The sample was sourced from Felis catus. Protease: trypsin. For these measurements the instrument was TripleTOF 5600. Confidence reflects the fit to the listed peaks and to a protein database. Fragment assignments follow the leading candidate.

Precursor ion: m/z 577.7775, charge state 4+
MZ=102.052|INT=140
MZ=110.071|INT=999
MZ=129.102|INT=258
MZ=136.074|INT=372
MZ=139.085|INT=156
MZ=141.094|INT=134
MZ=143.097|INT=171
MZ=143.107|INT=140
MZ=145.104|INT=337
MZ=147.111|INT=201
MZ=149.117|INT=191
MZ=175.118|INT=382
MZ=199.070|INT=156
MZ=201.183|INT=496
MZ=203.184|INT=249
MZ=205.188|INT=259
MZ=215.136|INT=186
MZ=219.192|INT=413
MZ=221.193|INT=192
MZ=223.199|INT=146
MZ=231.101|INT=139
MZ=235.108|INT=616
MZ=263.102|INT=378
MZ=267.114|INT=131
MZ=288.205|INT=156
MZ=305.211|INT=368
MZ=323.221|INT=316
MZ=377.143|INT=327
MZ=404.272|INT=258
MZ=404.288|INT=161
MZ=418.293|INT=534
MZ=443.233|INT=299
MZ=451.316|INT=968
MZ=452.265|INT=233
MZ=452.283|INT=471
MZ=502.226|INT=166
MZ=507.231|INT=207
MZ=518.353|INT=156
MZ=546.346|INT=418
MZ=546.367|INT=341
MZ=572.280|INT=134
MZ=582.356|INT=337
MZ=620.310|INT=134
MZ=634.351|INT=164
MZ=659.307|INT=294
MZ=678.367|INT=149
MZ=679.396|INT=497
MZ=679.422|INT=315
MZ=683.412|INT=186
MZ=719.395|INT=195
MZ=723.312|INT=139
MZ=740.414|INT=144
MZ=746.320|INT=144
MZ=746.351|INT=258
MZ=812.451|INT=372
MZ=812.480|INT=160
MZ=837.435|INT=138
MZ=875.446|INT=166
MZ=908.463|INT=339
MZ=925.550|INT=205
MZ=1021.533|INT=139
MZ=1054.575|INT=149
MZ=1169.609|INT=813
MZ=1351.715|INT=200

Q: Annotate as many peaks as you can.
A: 175.118 [y(1) +R] | 507.231 [y(4) +AM[+15.9949]N] | 723.312 [y(6) +SE] | 418.293 [b(1) +[+304.2054]-L] | 546.346 [b(2) +Q] | 683.412 [b(3) +H] | 812.451 [b(4) +E] | 925.550 [b(5) +L] | 1054.575 [b(6) +E] | 1169.609 [b(7) +D] | 443.233 [y(4)-64] | 572.280 [y(5)-64] | 659.307 [y(6)-64] | 1351.715 [b(9)-18] | 518.353 [a(2)] | 110.071 [imm. H] | 305.211 [cleaved tag]

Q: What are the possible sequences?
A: [+304.2054]-LQHELEDVTESSEAM[+15.9949]NR, 0.99

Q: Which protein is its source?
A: Myosin heavy chain 14 (MYH14, A0ABI8A7B1), residues 1871 to 1887.